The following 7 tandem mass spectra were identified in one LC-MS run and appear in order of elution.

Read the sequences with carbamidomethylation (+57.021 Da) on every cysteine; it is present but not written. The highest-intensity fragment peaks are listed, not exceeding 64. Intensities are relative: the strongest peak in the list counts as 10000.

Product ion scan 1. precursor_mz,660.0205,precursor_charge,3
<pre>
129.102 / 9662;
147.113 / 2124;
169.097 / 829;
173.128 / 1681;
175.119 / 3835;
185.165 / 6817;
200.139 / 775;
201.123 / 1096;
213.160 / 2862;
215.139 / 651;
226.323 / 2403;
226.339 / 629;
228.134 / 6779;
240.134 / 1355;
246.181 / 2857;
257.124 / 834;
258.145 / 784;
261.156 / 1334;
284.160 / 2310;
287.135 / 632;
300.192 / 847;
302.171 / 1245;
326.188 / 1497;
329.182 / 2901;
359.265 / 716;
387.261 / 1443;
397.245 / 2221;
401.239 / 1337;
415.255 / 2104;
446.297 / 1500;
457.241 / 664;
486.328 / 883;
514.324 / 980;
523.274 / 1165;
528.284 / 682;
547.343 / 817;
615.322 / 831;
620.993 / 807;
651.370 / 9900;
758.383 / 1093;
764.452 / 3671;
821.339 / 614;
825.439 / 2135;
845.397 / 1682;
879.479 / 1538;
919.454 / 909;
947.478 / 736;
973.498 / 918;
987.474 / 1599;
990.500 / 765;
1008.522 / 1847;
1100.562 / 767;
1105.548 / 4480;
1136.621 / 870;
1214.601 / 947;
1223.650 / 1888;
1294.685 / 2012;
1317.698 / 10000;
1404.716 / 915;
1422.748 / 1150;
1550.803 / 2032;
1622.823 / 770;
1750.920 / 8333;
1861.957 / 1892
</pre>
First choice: VQTVQQASKEDIPGRGHK [very high]
Ion assignments:
mz,ion
651.370,y(6)+
129.102,y(1)-H2O+
1750.920,y(16)+
228.134,b(2)+
764.452,y(7)+
329.182,b(3)+
825.439,y(15)++
147.113,y(1)+
1550.803,y(14)+
1294.685,y(12)+
1861.957,y(17)-NH3+
1223.650,y(11)+
1008.522,y(9)+
879.479,y(8)+
326.188,y(6)++
1422.748,y(13)+
1214.601,b(11)+
1136.621,y(10)+
200.139,a(2)+
457.241,int. QTVQ
287.135,int. QAS

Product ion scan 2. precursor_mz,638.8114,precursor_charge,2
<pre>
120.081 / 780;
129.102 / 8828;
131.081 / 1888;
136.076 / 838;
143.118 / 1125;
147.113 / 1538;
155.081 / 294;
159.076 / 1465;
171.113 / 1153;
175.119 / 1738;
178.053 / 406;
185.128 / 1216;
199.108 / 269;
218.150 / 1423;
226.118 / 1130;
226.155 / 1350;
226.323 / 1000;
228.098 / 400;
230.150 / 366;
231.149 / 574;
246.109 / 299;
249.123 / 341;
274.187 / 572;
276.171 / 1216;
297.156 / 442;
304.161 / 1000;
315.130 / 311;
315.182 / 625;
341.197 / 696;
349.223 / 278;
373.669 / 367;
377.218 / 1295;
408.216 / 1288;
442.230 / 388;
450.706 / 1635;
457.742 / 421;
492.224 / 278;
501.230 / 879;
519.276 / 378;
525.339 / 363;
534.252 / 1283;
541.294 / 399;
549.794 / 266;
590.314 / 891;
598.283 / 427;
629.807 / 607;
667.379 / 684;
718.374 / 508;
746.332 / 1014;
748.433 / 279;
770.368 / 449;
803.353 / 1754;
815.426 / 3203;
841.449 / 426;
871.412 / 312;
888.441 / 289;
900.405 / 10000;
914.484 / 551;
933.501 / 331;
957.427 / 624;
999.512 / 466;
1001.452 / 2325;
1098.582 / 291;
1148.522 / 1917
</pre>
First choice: KFTPGPDTEER [very high]
Ion assignments:
mz,ion
900.405,y(8)+
1001.452,y(9)+
1148.522,y(10)+
803.353,y(7)+
175.119,y(1)+
450.706,y(8)++
377.218,b(3)+
534.252,y(4)+
276.171,b(2)+
171.113,int. TP-CO
746.332,y(6)+
304.161,y(2)+
501.230,y(9)++
120.081,immonium F
629.807,prec-H2O++
373.669,y(6)++
249.123,int. FT
155.081,int. PG
349.223,a(3)+
492.224,y(9)-H2O++
199.108,int. TP
Probably co-isolated: SASSPKPDTKVPQATAEAK/3 at m/z 638.34, with y(1)+ 147.113, b(2)+ 159.076, y(2)+ 218.150, b(3)+ 246.109, y(5)+ 519.276, y(6)+ 590.314, y(7)+ 718.374, b(8)+ 770.368, y(8)+ 815.426, b(9)+ 871.412, b(10)+ 999.512, b(11)+ 1098.582

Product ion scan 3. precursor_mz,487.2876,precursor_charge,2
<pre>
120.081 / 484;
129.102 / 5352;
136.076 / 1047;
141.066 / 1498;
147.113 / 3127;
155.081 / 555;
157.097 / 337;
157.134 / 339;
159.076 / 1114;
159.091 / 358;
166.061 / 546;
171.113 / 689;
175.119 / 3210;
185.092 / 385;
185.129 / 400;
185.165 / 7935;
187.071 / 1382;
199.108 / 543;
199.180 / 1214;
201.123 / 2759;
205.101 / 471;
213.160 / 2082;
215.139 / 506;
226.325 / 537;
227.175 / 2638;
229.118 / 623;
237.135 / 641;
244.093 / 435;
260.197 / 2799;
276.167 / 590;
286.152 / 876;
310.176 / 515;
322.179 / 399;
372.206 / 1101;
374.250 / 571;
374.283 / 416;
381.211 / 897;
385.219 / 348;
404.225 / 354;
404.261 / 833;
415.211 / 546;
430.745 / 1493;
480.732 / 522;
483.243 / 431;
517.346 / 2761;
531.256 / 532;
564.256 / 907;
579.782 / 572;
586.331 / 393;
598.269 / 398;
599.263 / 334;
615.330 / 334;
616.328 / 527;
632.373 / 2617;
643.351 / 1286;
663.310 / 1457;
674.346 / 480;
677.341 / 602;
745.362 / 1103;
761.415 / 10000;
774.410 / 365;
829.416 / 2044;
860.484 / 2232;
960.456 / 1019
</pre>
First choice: LVEDLKTR [very high]
Ion assignments:
mz,ion
761.415,y(6)+
185.165,a(2)+
175.119,y(1)+
517.346,y(4)+
201.123,int. VE-CO
632.373,y(5)+
860.484,y(7)+
213.160,b(2)+
430.745,y(7)++
372.206,y(6)-H2O++
381.211,y(6)++
404.261,y(3)+
229.118,int. VE
276.167,y(2)+
Probably co-isolated: ADDPTMGEGPDKAR/3 at m/z 487.22, with b(2)+ 187.071, y(3)+ 374.250, y(5)+ 586.331, y(6)+ 643.351, y(8)+ 829.416, y(9)+ 960.456

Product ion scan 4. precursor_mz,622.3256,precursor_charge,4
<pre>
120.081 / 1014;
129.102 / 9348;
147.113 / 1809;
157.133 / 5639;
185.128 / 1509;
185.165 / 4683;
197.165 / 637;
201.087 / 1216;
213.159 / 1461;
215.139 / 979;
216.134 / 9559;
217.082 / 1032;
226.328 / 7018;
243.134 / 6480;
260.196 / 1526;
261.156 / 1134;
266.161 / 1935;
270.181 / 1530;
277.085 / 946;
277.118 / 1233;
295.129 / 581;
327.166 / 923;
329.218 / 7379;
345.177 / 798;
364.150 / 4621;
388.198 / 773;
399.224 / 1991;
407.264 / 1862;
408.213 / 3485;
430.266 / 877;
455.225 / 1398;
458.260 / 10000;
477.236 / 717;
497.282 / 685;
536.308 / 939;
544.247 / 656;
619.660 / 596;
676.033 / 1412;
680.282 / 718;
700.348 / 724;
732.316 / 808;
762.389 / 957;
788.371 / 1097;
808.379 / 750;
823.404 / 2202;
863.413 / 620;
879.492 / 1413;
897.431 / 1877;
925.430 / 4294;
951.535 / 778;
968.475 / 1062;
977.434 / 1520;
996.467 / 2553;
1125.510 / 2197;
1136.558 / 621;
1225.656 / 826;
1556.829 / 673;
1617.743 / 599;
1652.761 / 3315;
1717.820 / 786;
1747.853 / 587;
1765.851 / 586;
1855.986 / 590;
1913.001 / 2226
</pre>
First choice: AIEM[Oxidation]LGGELGSKKPVHPNDHVNK [high]
Ion assignments:
mz,ion
129.102,y(1)-H2O+
157.133,a(2)+
1913.001,y(18)+
823.404,y(7)+
147.113,y(1)+
185.128,b(2)+
676.033,y(19)+++
261.156,y(2)+
497.282,y(4)+
1556.829,y(14)+
1855.986,y(17)+
Probably co-isolated: HKDYPFHAEV/2 at m/z 621.80, with b(2)+ 266.161, y(4)+ 455.225, b(4)+ 544.247, b(6)+ 788.371, b(7)+ 925.430, y(8)+ 977.434, b(8)+ 996.467, b(9)+ 1125.510

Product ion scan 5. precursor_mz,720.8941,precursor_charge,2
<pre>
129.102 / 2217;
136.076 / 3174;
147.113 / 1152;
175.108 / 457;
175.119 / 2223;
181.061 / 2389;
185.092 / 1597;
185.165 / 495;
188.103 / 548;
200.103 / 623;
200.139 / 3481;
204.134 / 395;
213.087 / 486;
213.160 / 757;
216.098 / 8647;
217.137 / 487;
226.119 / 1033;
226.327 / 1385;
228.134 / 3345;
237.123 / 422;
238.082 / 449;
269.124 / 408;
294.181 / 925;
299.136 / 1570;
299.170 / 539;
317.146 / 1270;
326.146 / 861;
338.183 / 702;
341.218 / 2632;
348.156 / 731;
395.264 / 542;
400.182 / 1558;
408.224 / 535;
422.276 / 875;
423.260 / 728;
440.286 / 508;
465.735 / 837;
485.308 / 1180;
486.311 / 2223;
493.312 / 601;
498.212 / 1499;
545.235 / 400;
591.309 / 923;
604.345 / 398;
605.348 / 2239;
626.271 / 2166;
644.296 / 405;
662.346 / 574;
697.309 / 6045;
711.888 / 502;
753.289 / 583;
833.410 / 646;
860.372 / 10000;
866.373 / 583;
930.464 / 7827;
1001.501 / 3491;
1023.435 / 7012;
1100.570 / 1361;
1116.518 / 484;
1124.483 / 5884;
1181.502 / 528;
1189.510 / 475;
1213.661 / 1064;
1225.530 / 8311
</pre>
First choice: QVLVAPGNAGTASAGK [very high]
Ion assignments:
mz,ion
930.464,y(11)+
1001.501,y(12)+
200.139,a(2)+
228.134,b(2)+
341.218,b(3)+
129.102,y(1)-H2O+
1100.570,y(13)+
147.113,y(1)+
1213.661,y(14)+
226.119,int. APG
591.309,y(7)+
422.276,b(4)-H2O+
465.735,y(11)++
423.260,b(4)-NH3+
833.410,y(10)+
493.312,b(5)-H2O+
662.346,y(8)+
440.286,b(4)+
711.888,prec-H2O++
269.124,int. PGN
204.134,y(2)+
Probably co-isolated: SQTTYYAQCYR/2 at m/z 720.81, with y(1)+ 175.119, b(2)+ 216.098, b(3)+ 317.146, y(2)+ 338.183, y(3)+ 498.212, y(4)+ 626.271, y(5)+ 697.309, y(6)+ 860.372, y(7)+ 1023.435, y(8)+ 1124.483, y(9)+ 1225.530

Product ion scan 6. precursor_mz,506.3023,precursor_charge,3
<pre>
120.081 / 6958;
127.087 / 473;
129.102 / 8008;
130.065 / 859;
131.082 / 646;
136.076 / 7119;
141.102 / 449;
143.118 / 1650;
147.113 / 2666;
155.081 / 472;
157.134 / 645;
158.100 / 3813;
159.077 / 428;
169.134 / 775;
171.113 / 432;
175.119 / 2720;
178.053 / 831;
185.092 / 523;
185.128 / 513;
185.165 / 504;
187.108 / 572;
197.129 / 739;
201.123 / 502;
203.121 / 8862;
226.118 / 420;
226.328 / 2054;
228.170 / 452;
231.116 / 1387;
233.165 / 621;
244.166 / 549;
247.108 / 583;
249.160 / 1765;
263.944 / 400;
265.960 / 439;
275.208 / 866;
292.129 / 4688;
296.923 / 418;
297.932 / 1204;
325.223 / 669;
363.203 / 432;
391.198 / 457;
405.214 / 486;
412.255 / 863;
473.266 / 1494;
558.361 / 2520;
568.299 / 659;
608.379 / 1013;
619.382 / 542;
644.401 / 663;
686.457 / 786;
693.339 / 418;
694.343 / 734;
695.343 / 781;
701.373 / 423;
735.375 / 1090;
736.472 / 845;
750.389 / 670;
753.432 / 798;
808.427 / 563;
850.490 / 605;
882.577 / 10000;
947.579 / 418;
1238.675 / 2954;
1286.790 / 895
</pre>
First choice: MVSGFIPVKPSVKK [high]
Ion assignments:
mz,ion
882.577,y(8)+
203.121,a(2)+
129.102,y(1)-H2O+
120.081,immonium F
292.129,int. SGF
147.113,y(1)+
558.361,y(5)+
231.116,b(2)+
608.379,int. PVKPSV
1286.790,y(12)+
275.208,y(2)+
412.255,int. VKPS
686.457,y(6)+
325.223,int. PVK
405.214,int. SGFI
391.198,int. VSGF

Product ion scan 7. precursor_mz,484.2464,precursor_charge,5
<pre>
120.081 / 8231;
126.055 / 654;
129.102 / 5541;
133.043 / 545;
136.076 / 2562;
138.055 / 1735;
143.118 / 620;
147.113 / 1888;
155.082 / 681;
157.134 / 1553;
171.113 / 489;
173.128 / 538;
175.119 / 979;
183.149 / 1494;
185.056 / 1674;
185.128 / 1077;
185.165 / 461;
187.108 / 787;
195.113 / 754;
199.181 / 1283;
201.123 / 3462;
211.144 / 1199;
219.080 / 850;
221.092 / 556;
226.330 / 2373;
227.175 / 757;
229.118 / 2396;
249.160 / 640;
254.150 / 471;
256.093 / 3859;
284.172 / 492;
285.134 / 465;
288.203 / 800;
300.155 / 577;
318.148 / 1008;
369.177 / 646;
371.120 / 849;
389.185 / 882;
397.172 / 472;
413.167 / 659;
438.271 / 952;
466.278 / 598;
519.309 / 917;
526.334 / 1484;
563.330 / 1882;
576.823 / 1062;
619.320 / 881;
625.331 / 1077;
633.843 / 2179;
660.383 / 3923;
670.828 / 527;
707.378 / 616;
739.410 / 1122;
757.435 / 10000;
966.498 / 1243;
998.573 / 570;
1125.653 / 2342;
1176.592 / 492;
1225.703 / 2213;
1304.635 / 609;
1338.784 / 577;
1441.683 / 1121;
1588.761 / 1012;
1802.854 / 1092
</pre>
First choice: AM[Oxidation]VALIDVFHQYSGREGDKHK [very high]
Ion assignments:
mz,ion
120.081,immonium F
129.102,y(1)-H2O+
136.076,immonium Y
147.113,y(1)+
1441.683,y(12)+
1802.854,y(15)+
1588.761,y(13)+
318.148,b(3)+
438.271,b(5)-CH4SO+
389.185,b(4)+
219.080,b(2)+
155.082,b(2)-CH4SO+
1304.635,y(11)+
284.172,y(2)+
254.150,b(3)-CH4SO+

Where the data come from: Sampled organism(s): Rattus norvegicus. Conditions of this sample: strain: Brown Norway; material: visual cortex; treatment: orchiectomy. The proteins underwent trypsin digestion. The peptides were measured on Orbitrap Exploris 480.